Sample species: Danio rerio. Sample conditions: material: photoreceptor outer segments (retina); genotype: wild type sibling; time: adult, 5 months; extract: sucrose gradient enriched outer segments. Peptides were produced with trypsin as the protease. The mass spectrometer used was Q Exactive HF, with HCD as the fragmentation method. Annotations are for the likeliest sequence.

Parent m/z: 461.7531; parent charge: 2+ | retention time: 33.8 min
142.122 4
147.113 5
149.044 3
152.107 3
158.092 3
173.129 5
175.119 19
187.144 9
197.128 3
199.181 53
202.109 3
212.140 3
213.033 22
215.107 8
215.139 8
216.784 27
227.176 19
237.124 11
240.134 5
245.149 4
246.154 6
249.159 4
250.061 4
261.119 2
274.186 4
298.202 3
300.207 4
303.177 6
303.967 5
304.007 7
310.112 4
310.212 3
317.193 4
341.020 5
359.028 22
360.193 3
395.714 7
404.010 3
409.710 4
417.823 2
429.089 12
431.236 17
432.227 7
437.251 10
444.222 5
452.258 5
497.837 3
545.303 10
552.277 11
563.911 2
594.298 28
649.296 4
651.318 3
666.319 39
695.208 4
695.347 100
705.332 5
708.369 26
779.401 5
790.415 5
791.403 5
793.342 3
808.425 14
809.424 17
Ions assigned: y1 = 175.12, y2 = 303.18, y3 = 432.23, y4 = 545.30, y5 = 708.37, y6 = 809.42, b2 = 215.14, y1-17 = 158.09, y6-18 = 791.40, b2-18 = 197.13, b3-18 = 360.19, a2 = 187.14
First choice: LTYLEQR (prob. 99%)
Modifications: none | Error: -0.4 ppm | Explained intensity: 18% | Protein match: Uncharacterized protein isoform X1 (LOC103909376, A0AC58I6Y9) | Species: Danio rerio